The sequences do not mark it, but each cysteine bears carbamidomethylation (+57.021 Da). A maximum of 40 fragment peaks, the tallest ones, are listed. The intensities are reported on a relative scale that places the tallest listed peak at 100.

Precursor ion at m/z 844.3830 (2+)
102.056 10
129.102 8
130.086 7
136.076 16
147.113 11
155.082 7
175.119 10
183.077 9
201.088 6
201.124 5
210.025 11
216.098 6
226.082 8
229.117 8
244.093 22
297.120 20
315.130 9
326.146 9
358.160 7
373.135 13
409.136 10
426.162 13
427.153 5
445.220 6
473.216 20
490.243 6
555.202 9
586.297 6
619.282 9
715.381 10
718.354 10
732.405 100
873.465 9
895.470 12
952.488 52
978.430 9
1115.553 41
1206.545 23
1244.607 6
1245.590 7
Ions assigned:
147.113,y1 +K
732.405,y6
895.470,y7 +Y
952.488,y8 +G
1115.553,y9 +Y
1244.607,y10 +E
201.088,b2 +EA
315.130,b3 +N
129.102,y1-H2O
130.086,y1-NH3
715.381,y6-NH3
183.077,b2-H2O
297.120,b3-H2O
426.162,b4-H2O
555.202,b5-H2O
102.056,a1
216.098,internal-NE-CO
226.082,internal-NE-H2O
244.093,internal-NE
326.146,internal-PNN
373.135,internal-NEE
473.216,internal-PNNF
586.297,internal-PNNFI
136.076,immonium Y
Interpretation: EANEEYGYPNNFIK (0.99)
PTMs: none
Calculated monoisotopic mass: 1686.7526 Da
Precursor mass error: -0.7 ppm
Backbone bonds with an ion: 8 of 13
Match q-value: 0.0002
Source protein: Phospholipid-transporting ATPase (Tb11.02.0850, Q386H6)
Position in protein: 34-47
Measured neutral mass: 1686.751 Da

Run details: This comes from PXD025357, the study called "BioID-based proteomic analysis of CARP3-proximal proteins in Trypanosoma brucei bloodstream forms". The specimen is from Trypanosoma brucei. Sample details: material: cells; time: bloodstream form. Enzyme used for proteolysis: trypsin. Instrument = Q Exactive. Note that fragments of known charge are reported as if singly charged.